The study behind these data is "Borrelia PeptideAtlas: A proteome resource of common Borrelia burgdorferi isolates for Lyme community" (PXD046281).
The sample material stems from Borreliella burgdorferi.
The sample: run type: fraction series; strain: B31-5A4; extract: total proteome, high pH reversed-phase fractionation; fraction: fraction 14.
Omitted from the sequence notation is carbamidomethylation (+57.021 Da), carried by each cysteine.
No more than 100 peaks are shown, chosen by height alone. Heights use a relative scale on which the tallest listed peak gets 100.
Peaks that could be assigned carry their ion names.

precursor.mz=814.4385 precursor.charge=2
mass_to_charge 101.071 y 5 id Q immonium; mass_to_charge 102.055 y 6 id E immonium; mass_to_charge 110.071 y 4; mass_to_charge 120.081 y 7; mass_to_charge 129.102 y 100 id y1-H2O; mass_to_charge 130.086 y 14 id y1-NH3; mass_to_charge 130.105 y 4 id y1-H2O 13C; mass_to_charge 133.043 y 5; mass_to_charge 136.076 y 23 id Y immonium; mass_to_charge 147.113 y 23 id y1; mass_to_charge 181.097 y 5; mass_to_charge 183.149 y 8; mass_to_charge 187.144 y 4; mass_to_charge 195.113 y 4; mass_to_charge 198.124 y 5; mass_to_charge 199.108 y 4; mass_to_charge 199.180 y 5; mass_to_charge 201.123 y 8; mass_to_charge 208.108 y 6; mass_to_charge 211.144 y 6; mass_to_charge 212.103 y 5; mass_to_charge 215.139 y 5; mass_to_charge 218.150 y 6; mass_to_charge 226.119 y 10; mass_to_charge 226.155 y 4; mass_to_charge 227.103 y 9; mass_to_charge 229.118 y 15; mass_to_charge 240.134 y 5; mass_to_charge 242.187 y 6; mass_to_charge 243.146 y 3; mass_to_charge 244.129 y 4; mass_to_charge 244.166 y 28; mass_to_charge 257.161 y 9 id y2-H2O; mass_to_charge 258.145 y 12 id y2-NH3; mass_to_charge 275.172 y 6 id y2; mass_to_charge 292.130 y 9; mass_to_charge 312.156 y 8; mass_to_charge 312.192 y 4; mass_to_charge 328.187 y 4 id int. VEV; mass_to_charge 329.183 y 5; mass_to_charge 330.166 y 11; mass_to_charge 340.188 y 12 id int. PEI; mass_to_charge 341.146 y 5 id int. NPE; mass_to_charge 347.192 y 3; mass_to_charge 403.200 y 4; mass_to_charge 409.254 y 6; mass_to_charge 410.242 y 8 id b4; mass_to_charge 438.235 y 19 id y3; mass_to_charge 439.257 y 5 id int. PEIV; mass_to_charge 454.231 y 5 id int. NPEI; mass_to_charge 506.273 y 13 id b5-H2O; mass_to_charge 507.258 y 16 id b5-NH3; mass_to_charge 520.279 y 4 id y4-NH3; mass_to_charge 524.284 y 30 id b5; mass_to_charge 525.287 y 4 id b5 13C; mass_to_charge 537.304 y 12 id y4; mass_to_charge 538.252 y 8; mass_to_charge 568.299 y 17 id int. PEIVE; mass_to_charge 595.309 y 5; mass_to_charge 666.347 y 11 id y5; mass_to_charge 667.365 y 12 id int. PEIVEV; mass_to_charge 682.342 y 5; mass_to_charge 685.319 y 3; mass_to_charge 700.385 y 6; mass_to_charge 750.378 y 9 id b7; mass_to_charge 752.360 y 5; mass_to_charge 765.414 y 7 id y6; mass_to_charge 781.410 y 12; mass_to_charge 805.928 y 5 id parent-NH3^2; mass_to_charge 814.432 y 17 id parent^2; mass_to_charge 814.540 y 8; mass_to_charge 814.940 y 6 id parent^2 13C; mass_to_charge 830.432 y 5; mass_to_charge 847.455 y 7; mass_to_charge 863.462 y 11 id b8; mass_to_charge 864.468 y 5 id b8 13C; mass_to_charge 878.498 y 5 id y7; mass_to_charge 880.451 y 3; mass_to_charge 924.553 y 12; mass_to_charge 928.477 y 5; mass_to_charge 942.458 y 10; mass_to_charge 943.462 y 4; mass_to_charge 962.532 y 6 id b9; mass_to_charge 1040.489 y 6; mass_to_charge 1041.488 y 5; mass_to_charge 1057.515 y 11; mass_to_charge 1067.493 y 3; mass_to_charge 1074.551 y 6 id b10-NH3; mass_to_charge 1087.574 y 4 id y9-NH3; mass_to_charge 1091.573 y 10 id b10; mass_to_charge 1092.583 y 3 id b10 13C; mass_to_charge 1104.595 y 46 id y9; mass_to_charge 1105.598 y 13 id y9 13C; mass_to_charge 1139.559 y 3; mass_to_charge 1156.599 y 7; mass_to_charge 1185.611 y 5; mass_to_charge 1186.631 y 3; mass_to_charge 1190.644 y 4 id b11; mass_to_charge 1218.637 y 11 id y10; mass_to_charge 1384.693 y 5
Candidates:
  [-18.0106]-EGLKNPEIVEVYQK: 99%
Modified residues: cyclisation to pyroglutamate on the N-terminus | Calculated monoisotopic mass: 1626.8617 Da | Share of listed intensity explained: 60% | Cleavages seen: 9 of 13 | Order not shown by the fragments: E1-K4, P6-E7